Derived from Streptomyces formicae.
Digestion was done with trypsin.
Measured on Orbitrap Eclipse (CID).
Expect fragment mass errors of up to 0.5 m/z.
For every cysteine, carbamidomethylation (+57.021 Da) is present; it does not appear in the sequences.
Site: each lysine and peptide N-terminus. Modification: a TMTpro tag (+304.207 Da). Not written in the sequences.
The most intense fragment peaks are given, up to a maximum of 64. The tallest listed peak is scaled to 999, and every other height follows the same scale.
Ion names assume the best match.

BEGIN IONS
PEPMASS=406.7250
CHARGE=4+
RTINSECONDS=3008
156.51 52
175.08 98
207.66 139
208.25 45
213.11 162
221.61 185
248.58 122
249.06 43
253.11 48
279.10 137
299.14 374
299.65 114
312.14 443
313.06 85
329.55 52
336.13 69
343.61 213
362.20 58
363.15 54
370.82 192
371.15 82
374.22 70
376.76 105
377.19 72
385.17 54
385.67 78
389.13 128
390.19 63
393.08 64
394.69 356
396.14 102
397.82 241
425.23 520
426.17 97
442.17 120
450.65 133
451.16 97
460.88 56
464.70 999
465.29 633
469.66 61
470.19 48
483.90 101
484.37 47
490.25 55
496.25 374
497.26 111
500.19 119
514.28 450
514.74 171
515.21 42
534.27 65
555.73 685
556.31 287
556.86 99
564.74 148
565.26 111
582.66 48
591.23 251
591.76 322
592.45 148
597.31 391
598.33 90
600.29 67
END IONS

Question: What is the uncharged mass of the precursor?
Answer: First m/z − 1.00728, then × 4: 1622.871 Da.

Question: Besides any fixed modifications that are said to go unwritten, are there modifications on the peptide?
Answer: No reportable modification.

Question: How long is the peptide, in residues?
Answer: The peptide has 11 residues.

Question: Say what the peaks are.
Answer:
175.08 y1 +R
312.14 y2 +H
425.23 y3 +L
496.25 y4 +A
597.31 y5 +T
299.14 y5++
534.27 y9++
591.76 y10++ +D
442.17 b1 +H
221.61 b1++
279.10 b2++ +D
343.61 b3++ +E
464.70 b5++ +EL
514.28 b6++ +V
564.74 b7++ +T
600.29 b8++ +A
426.17 y3 isotope
497.26 y4 isotope
598.33 y5 isotope

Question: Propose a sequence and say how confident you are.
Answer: HDEELVTALHR
Assignment confidence: 99%
Runners-up: none

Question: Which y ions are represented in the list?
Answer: y1, y2, y3, y4, y5, y9 and y10.